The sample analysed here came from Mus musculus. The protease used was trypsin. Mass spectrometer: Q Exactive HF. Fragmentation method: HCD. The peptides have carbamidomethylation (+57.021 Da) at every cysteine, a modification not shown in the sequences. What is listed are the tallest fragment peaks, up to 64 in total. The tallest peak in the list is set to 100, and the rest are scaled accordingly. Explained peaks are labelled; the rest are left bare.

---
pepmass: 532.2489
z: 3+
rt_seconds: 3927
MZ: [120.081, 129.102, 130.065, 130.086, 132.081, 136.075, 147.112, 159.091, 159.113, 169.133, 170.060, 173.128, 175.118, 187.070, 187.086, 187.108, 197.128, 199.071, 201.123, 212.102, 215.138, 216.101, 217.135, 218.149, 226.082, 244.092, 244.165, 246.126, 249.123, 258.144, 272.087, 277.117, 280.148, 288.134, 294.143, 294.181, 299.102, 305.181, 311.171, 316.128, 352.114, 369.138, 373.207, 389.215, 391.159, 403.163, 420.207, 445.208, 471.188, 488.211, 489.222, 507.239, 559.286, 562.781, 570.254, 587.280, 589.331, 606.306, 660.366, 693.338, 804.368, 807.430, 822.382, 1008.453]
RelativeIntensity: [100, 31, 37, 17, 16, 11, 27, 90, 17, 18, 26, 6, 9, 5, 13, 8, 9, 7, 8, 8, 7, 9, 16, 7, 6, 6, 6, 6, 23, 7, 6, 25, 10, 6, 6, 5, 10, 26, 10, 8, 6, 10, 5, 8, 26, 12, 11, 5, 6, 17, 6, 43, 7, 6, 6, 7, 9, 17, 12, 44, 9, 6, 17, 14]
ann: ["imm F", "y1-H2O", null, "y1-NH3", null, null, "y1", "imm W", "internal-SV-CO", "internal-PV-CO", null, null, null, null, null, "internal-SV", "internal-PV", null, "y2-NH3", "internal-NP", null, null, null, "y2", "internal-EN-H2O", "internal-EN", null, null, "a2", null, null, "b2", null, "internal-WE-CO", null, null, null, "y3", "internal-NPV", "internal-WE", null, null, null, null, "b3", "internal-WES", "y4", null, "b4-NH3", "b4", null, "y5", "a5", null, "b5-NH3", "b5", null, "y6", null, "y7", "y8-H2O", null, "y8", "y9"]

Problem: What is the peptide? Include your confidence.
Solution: FENPVWESVSDSAK
Chance of being right: 0.99

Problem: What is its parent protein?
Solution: Serine/threonine-protein kinase 33 (Stk33, Q924X7), residues 338 to 351.

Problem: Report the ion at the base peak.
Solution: That peak, m/z 120.081, is imm F: the immonium ion of phenylalanine.